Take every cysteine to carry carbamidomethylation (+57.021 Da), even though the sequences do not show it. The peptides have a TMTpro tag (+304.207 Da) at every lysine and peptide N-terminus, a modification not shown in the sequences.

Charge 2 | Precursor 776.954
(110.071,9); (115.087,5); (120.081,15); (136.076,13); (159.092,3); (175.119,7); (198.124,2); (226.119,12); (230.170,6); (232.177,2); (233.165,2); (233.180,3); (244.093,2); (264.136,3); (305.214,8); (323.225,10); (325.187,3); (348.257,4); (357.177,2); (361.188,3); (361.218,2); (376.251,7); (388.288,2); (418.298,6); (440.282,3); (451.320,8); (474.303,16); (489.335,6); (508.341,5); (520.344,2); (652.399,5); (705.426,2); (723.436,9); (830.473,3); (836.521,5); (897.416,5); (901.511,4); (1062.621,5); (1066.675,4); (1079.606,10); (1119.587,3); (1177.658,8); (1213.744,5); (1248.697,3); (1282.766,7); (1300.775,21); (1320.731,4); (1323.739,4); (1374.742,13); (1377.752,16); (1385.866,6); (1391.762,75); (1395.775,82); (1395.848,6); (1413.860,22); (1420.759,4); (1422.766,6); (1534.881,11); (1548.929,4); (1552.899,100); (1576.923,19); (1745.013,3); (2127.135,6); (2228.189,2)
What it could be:
- ALYALQDIVSR, 0.99
Modified residues: only the fixed ones
Elemental formula: C64[13C]7H118N16[15N]2O20
Monoisotopic mass: 1551.8945 Da
Bonds covered: 8 of 10
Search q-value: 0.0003
Species: Rattus norvegicus
Observed mass: 1551.893 Da
Residues the ladder does not order: Q6-D7, V9-S10
Fragment assignments: 1552.899 parent | 474.303 y4 | 136.076 imm. Y | 1079.606 b7 | 723.436 b4 | 1177.658 y10 | 305.214 cleaved tag | 175.119 y1 | 376.251 b1 | 489.335 b2 | 652.399 b3 | 836.521 b5 | 901.511 y8 | 348.257 a1 | 830.473 y7 | 361.218 y3 | 705.426 b4-18

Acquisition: The sample material stems from Rattus norvegicus. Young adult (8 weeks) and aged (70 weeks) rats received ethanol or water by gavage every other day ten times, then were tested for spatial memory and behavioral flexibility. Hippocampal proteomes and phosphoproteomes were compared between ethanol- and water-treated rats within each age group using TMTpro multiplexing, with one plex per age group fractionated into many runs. Conditions of this sample: material: hippocampus; time: aged (70 weeks old at start); tmt mix: ethanol gavage and water gavage rats; fraction: 15. The peptides result from digestion with trypsin. Spectrometer: Q Exactive HF.